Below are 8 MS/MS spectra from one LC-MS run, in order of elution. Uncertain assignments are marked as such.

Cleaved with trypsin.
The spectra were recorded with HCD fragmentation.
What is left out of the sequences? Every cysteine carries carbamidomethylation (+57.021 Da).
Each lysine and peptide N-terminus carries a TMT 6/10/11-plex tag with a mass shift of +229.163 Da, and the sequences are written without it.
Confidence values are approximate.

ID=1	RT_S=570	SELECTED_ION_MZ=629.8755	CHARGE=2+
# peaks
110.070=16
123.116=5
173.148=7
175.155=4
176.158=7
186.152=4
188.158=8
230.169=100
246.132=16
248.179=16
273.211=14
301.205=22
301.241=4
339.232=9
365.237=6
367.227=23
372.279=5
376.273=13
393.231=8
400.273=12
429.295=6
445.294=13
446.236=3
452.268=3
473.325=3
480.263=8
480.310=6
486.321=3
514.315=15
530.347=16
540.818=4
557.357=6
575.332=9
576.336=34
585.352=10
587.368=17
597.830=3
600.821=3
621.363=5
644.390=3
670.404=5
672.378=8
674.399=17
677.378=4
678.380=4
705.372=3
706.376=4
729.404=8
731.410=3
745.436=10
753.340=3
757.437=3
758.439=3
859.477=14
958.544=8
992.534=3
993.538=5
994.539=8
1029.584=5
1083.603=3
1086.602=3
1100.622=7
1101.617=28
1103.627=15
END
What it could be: {"AVNASGPGK": 0.99}
Mods: only the fixed ones
Order not fixed by the main ion series: P7-G8
Ions assigned:
y1+ 376.27
y3+ 530.35
y4+ 587.37
y5+ 674.40
y6+ 745.44
y7+ 859.48
y8+ 958.54
b1+ 301.21
b2+ 400.27
b3+ 514.32
b4+ 585.35
b5+ 672.38
b6+ 729.40
a1+ 273.21
a2+ 372.28
a3+ 486.32
a4+ 557.36
a5+ 644.39
parent-NH3++ 621.36
intact tag 230.17

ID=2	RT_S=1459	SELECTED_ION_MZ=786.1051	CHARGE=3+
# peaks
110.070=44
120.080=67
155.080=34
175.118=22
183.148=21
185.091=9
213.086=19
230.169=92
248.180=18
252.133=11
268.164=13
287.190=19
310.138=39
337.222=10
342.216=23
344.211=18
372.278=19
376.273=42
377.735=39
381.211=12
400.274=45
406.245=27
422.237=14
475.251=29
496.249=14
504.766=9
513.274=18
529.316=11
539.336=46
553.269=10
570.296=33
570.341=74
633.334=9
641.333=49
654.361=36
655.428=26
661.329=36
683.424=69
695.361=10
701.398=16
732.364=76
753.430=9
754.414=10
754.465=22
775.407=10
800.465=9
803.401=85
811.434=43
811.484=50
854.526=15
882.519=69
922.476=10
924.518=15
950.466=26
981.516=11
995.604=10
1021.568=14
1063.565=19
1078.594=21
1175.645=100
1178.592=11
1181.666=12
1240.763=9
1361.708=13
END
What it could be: {"GLP[+15.9949]GIAGALGEPGPLGIAGPP[+15.9949]GAR": 0.70}
Ions assigned:
y1+ 175.12
y5+ 513.27
y6+ 570.30
y7+ 641.33
y8+ 754.41
y9+ 811.43
y10+ 924.52
y11+ 1021.57
y12+ 1078.59
y13+ 1175.65
y15+ 1361.71
b1+ 287.19
b2+ 400.27
b4+ 570.34
b5+ 683.42
b6+ 754.47
b7+ 811.48
b8+ 882.52
b9+ 995.60
b11+ 1181.67
y5-NH3+ 496.25
y6-NH3+ 553.27
a2+ 372.28
a5+ 655.43
a8+ 854.53
PG internal 155.08
PGP internal 252.13
GPL internal 268.16
PGPLG internal 422.24
intact tag 230.17

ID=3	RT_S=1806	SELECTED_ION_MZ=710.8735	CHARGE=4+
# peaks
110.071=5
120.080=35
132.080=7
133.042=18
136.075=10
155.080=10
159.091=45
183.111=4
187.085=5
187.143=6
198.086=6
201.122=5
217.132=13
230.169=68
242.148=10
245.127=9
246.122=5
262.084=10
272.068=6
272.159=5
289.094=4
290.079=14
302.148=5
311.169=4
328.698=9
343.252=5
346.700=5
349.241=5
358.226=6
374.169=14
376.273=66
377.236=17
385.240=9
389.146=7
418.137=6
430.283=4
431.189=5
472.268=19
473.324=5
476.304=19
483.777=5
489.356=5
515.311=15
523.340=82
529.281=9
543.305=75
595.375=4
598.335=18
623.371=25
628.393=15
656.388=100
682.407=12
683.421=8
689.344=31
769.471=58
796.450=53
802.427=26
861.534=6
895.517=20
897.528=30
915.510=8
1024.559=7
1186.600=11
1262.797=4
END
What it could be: {"GANALLQCEVAGTGPFEVSWFK isolated at M+1": 0.99}
Mods: only the fixed ones
Order not fixed by the main ion series: G1-A2, C8-E9, V10-F16, S19-W20
Ions assigned:
y1+ 376.27
y2+ 523.34
y4+ 796.45
y5+ 895.52
y6+ 1024.56
b2+ 358.23
b3+ 472.27
b4+ 543.31
b5+ 656.39
b6+ 769.47
b7+ 897.53
b9+ 1186.60
y3-NH3++ 346.70
a4+ 515.31
a5+ 628.39
GP internal 155.08
PF-CO internal 217.13
LQ internal 242.15
PF internal 245.13
CE-CO internal 262.08
CE-H2O internal 272.07
QC internal 289.09
CE internal 290.08
GPF internal 302.15
PFE internal 374.17
CEV internal 389.15
QCE internal 418.14
GPFE internal 431.19
immonium F 120.08
immonium C(cam) 133.04
immonium W 159.09
intact tag 230.17

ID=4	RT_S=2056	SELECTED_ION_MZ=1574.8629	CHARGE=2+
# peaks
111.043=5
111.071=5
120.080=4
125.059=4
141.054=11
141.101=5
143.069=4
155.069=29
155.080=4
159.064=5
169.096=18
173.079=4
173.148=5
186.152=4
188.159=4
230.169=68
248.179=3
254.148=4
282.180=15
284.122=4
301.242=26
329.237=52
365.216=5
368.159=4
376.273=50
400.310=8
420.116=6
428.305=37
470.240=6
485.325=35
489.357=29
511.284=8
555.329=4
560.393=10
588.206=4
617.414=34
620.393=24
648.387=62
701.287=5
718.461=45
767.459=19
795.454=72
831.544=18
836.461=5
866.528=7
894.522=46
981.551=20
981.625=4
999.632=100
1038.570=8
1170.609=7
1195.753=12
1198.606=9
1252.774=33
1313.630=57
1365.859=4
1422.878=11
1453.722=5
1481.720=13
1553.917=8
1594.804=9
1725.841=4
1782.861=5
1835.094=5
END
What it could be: {"VVGYFVSGCDPAIMGIGPVPAITGALK isolated at M+1": 0.99}
Mods: only the fixed ones
Order not fixed by the main ion series: P11-A12, P18-V19, P20-A21
Ions assigned:
y1+ 376.27
y2+ 489.36
y3+ 560.39
y4+ 617.41
y5+ 718.46
y6+ 831.54
y8+ 999.63
y10+ 1195.75
y11+ 1252.77
y12+ 1365.86
y13+ 1422.88
y14+ 1553.92
y17+ 1835.09
b1+ 329.24
b2+ 428.31
b3+ 485.33
b4+ 648.39
b5+ 795.45
b6+ 894.52
b7+ 981.55
b8+ 1038.57
b9+ 1198.61
b10+ 1313.63
b12+ 1481.72
b13+ 1594.80
b14+ 1725.84
b15+ 1782.86
y8-H2O+ 981.63
a1+ 301.24
a2+ 400.31
a4+ 620.39
a5+ 767.46
a6+ 866.53
a9+ 1170.61
a12+ 1453.72
PA-CO internal 141.10
GP internal 155.08
PA internal 169.10
GPV internal 254.15
PAI internal 282.18
DPA internal 284.12
PVPA internal 365.22
GYF internal 368.16
SGCD internal 420.12
PAIMG internal 470.24
PAITGA internal 511.28
immonium F 120.08
intact tag 230.17

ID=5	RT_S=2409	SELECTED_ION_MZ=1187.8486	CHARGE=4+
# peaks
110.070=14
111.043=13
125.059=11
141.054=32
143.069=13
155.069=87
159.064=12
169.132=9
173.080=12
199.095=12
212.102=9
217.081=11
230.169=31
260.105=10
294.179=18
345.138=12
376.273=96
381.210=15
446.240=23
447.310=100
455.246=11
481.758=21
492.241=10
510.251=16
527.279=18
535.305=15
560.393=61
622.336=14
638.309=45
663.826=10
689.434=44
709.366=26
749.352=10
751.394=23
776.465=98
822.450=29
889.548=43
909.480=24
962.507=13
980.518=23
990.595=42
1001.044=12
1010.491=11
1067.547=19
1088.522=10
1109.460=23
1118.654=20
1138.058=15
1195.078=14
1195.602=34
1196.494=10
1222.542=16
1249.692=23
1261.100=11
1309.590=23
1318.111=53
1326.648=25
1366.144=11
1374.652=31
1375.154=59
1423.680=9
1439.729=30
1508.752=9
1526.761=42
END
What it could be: {"SAFSSLSASQMLSPAQESHVNMDLPPVSEQIMQTLSELAK isolated at M+1": 0.98}
Mods: only the fixed ones
Order not fixed by the main ion series: S1-F3, P14-H19, M22-D23, P25-I31
Ions assigned:
y1+ 376.27
y2+ 447.31
y3+ 560.39
y4+ 689.43
y5+ 776.47
y6+ 889.55
y7+ 990.60
y8+ 1118.65
y9+ 1249.69
b3+ 535.31
b4+ 622.34
b5+ 709.37
b6+ 822.45
b7+ 909.48
b8+ 980.52
b9+ 1067.55
b10+ 1195.60
b11+ 1326.65
b12+ 1439.73
b13+ 1526.76
b19++ 1088.52
b20++ 1138.06
b21++ 1195.08
b23++ 1318.11
b24++ 1374.65
b8-H2O+ 962.51
b13-H2O+ 1508.75
b23-NH3++ 1309.59
b24-NH3++ 1366.14
ES internal 217.08
QM internal 260.11
PPV internal 294.18
QES internal 345.14
PPVS internal 381.21
PPVSE internal 510.25
PPVSEQ internal 638.31
immonium H 110.07
intact tag 230.17
b24++ iso1 1375.15

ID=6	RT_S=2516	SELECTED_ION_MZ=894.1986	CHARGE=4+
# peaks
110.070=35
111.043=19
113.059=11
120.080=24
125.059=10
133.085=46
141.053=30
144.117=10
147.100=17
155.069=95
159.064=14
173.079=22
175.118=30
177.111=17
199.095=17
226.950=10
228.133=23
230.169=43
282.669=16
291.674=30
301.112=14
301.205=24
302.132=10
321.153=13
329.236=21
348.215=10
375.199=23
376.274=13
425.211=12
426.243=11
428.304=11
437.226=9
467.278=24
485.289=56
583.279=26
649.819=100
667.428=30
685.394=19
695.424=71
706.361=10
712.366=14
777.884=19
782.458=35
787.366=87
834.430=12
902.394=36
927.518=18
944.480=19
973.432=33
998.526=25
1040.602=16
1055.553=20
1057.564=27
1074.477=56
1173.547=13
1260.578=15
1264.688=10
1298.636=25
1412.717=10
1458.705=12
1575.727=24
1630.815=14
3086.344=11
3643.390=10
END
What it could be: {"APSPISSEGNELLVQFVSDLSVTADGFSASYR isolated at M+1": 0.98}
Mods: only the fixed ones
Order not fixed by the main ion series: P2-S3, P4-I5, S7-E8, N10-E11, L12-V17, S18-L20, G26-F27, S28-A29, S30-Y31
Ions assigned:
y1+ 175.12
y3+ 425.21
y5+ 583.28
y7+ 787.37
y8+ 902.39
y9+ 973.43
y10+ 1074.48
y11+ 1173.55
y12+ 1260.58
y15+ 1575.73
b1+ 301.21
b3+ 485.29
b5+ 695.42
b6+ 782.46
b8+ 998.53
b9+ 1055.55
b11+ 1298.64
y2-NH3+ 321.15
b3-H2O+ 467.28
a5+ 667.43
VQ internal 228.13
EGN internal 301.11
VSD internal 302.13
VQF internal 375.20
immonium F 120.08
intact tag 230.17

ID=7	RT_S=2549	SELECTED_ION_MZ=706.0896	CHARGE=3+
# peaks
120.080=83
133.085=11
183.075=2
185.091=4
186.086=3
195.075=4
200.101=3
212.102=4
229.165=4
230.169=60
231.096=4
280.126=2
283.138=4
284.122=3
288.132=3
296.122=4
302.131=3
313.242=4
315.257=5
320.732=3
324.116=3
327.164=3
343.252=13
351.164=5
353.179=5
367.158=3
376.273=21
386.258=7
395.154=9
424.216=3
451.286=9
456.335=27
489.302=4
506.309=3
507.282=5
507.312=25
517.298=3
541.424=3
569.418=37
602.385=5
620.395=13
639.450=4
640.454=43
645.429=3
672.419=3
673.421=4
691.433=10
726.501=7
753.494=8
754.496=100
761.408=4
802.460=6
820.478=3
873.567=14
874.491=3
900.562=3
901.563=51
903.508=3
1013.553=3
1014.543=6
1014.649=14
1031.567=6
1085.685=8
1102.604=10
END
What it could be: {"ILLANFLAQT[-18.0106]EALMK": 0.80, "ILLANFLAQTE[-18.0106]ALMK": 0.10}
Ions assigned, assuming the first:
y1+ 376.27
y2+ 507.31
y3+ 620.40
y4+ 691.43
y5+ 820.48
y6+ 903.51
y7+ 1031.57
y8+ 1102.60
b1+ 343.25
b2+ 456.34
b3+ 569.42
b4+ 640.45
b5+ 754.50
b6+ 901.56
b7+ 1014.65
b8+ 1085.69
y2-H2O+ 489.30
y3-H2O+ 602.39
y4-H2O+ 673.42
y5-H2O+ 802.46
y7-H2O+ 1013.55
y7-NH3+ 1014.54
y7-H2O++ 507.28
a1+ 315.26
a3+ 541.42
a5+ 726.50
a6+ 873.57
AN internal 186.09
AQ internal 200.10
QT[-18.0106] internal 212.10
AQT[-18.0106] internal 283.14
T[-18.0106]EA internal 284.12
immonium F 120.08
intact tag 230.17

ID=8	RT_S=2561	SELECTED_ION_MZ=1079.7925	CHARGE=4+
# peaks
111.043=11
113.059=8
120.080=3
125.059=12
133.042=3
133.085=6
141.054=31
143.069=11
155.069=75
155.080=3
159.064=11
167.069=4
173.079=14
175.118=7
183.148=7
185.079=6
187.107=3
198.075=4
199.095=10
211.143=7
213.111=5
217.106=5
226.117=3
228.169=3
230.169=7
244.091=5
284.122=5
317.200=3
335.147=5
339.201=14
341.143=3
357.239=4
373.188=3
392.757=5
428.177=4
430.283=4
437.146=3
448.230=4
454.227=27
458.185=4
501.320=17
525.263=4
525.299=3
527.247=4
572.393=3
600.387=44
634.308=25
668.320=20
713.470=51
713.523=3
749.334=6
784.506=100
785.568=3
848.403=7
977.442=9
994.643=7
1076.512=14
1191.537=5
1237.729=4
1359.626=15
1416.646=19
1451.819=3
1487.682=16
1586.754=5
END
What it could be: {"SLAVLAPLQDVDVGAGEMALFECLVAGPADVEVDWLCR isolated at M+1": 0.99}
Mods: only the fixed ones
Order not fixed by the main ion series: P7-L8, Q9-D10, V11-D12, V13-L24, P28-A29
Ions assigned:
y1+ 175.12
y2+ 335.15
y3+ 448.23
y4+ 634.31
y5+ 749.33
y6+ 848.40
y7+ 977.44
y8+ 1076.51
y9+ 1191.54
y11+ 1359.63
y12+ 1416.65
y13+ 1487.68
y14+ 1586.75
b1+ 317.20
b2+ 430.28
b3+ 501.32
b4+ 600.39
b5+ 713.47
b6+ 784.51
b8+ 994.64
b10+ 1237.73
b12+ 1451.82
a4+ 572.39
GP internal 155.08
PL-CO internal 183.15
PL internal 211.14
AGP internal 226.12
QD internal 244.09
PAD internal 284.12
PLQ internal 339.20
GPAD internal 341.14
CLV internal 373.19
FEC internal 437.15
PLQD internal 454.23
QDVD internal 458.19
PLQDVD internal 668.32
immonium F 120.08
immonium C(cam) 133.04
intact tag 230.17